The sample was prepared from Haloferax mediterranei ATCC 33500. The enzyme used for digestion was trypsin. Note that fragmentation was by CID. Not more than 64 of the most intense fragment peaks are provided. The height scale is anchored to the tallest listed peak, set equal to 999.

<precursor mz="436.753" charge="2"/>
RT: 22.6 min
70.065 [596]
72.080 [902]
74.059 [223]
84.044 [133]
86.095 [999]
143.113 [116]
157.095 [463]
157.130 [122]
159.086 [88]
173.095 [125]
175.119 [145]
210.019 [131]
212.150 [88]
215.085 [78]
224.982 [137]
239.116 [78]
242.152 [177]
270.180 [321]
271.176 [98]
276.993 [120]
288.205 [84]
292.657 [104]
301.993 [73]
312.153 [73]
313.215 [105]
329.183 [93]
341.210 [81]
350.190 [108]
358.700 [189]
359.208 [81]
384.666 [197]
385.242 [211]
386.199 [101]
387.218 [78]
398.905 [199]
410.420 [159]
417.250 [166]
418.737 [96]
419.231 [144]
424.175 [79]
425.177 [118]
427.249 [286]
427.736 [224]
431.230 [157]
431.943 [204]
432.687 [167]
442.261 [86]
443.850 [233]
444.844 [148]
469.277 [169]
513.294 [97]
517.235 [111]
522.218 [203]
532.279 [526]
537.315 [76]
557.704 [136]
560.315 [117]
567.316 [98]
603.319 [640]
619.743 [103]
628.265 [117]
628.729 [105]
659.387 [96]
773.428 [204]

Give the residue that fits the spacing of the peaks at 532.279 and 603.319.
Gap: 71.040 | Match: alanine (A) | Residue mass: 71.037

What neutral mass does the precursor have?
The calculation (m/z − 1.00728) × 2 returns 871.491 Da.

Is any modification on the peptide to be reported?
No, none.

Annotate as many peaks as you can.
72.080 imm(V)
74.059 imm(T)
86.095 imm(L/I)
157.095 b2
175.119 y1
270.180 b3
341.210 b4
350.190 y7-NH3^2+
358.700 y7^2+
387.218 y8^2+
427.736 parent-H2O^2+
431.230 y4
442.261 b5
513.294 b6
532.279 y5
603.319 y6
773.428 y8

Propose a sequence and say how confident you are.
VGLATAANR [90%]

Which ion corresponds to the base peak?
m/z 86.095 is identified as imm(L/I), representing the immonium ion of leucine or isoleucine.

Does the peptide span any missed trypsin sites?
There are none.